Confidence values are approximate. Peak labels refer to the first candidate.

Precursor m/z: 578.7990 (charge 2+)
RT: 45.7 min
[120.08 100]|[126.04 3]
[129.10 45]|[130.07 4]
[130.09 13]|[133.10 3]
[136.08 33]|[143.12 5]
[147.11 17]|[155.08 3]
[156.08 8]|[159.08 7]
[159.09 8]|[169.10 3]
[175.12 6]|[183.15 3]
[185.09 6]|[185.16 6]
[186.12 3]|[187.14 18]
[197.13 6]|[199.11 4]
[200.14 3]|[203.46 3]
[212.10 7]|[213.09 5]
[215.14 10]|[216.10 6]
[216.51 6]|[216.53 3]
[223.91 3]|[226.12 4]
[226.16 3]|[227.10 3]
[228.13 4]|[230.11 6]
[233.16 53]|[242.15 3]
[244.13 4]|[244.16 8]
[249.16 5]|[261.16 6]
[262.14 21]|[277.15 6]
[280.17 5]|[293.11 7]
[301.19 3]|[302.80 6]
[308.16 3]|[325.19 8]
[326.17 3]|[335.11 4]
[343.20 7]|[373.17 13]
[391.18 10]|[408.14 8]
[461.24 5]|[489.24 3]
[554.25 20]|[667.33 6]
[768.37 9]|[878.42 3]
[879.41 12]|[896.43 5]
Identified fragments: y1 +K 147.11, y2 +D 262.14, y3 +E 391.18, y4 +Y 554.25, y5 +L 667.33, y6 +T 768.37, y7 +Q 896.43, b2 +FI 261.16, y1-H2O 129.10, y1-NH3 130.09, y2-H2O 244.13, y3-H2O 373.17, y7-NH3 879.41, b7-NH3 878.42, a2 233.16, internal-TL-CO 187.14, internal-TL-H2O 197.13, internal-QT-H2O 212.10, internal-TL 215.14, internal-QT 230.11, internal-IQ 242.15, internal-LY-CO 249.16, internal-LY 277.15, internal-YE 293.11, internal-IQT-H2O 325.19, internal-IQT 343.20, internal-YED 408.14, imm. F 120.08, imm. Y 136.08
Candidate sequences:
* FIQTLYEDK [very strong, 99%]
Calculated mass: 1155.5812 Da | Precursor error: +1.9 ppm | Intensity explained: 75% | Backbone bonds with an ion: 7 of 8 | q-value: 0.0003

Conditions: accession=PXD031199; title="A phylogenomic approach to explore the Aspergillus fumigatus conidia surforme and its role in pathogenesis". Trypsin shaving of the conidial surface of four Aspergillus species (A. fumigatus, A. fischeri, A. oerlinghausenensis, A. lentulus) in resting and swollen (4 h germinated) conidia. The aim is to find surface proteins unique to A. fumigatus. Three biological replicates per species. Sample conditions: material: conidial surface peptides (trypsin shaving); medium: potato dextrose agar. Enzyme used for proteolysis: trypsin. Instrument | Q Exactive HF.